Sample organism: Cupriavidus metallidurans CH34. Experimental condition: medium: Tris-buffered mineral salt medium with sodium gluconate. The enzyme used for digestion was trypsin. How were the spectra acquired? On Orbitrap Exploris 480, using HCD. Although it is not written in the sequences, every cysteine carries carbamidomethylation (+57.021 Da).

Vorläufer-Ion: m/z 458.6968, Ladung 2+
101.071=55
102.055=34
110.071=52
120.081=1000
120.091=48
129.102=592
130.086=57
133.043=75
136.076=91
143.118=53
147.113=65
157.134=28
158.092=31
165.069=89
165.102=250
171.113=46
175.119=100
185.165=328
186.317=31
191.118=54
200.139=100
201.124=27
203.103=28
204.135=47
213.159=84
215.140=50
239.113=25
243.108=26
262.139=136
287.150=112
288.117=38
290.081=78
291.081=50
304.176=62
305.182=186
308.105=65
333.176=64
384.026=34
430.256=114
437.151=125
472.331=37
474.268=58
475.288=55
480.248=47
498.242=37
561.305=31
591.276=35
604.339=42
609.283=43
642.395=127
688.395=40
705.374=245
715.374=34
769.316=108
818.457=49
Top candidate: FCEFAKD - confident, 99%
Modifications: only the fixed ones | Molecular formula: C41H57N9O13S | Monoisotopic mass: 915.3797 Da | Explained intensity: 31% | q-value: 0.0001 | Protein: Bleomycin resistance protein (Rmet_1778, Q1LMG9) | Protein positions: 115-121 | Taxon: Cupriavidus metallidurans | Observed mass: 915.379 Da | Stretches of unproven order: K6-D7
Interpreted peaks:
mz,ion
102.055,E immonium
120.081,F immonium
133.043,C(cam) immonium
262.139,y2
308.105,b2
333.176,y3
437.151,b3
480.248,y4
591.276,y5-H2O
609.283,y5
769.316,y6